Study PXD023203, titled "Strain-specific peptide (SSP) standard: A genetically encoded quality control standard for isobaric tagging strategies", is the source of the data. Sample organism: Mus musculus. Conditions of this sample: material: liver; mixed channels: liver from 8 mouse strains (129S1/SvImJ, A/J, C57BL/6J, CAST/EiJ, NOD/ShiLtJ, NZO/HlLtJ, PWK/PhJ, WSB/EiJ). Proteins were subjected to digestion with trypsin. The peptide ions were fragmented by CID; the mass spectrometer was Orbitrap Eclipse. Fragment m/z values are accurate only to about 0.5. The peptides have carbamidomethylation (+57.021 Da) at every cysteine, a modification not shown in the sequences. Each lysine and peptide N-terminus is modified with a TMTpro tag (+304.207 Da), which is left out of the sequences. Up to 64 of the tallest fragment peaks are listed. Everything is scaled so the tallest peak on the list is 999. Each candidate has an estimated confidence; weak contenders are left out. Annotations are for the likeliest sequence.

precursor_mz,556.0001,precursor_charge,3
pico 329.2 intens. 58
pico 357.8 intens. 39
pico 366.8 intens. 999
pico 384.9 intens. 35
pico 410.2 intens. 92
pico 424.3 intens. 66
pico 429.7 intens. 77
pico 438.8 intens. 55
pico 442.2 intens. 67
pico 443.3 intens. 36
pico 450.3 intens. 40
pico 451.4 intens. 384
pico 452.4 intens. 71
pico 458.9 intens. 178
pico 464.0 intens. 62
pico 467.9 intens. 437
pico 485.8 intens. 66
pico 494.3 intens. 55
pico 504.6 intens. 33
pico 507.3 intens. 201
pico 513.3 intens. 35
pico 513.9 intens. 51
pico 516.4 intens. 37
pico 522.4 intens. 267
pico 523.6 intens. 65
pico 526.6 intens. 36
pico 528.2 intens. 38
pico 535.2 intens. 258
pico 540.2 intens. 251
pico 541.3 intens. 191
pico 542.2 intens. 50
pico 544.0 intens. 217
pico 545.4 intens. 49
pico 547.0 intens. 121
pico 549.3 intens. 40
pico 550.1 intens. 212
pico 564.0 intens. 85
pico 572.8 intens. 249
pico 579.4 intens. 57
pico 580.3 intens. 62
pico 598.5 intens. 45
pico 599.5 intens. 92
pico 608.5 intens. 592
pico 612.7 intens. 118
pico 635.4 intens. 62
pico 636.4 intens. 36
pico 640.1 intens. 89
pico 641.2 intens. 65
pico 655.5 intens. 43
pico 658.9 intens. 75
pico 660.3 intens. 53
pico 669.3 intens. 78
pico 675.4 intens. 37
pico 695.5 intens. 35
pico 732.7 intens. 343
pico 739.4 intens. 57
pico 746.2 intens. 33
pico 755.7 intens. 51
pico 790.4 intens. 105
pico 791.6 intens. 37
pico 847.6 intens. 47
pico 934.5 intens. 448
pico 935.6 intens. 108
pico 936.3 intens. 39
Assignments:
* 451.4 = y1 +K
* 522.4 = y2 +A
* 635.4 = y3 +L
* 732.7 = y4 +P
* 366.8 = y4^2
* 410.2 = y5^2 +S
* 438.8 = y6^2 +G
* 544.0 = y8^2 +PL
* 580.3 = b3 +SMG
* 790.4 = b5 +PL
* 847.6 = b6 +G
* 934.5 = b7 +S
* 467.9 = b7^2
* 608.5 = b10^2 +PLA
* 458.9 = b7-H2O^2
* 507.3 = b8-H2O^2
* 599.5 = b10-H2O^2
* 572.8 = b9^2 or y9^2
* 550.1 = prec-H2O^3
* 452.4 = y1 13C
* 523.6 = y2 13C
* 935.6 = b7 13C
ID: SMGPLGSPLAK 0.99
Monoisotopic mass: 1664.9781 Da | Mass error: +0.2 ppm | Protein: Phosphoenolpyruvate carboxykinase, cytosolic [GTP] (Pck1, Q9Z2V4) | Position in protein: 145-155 | Observed mass: 1664.978 Da | Residues whose order the peaks leave open: S1-G3, P4-L5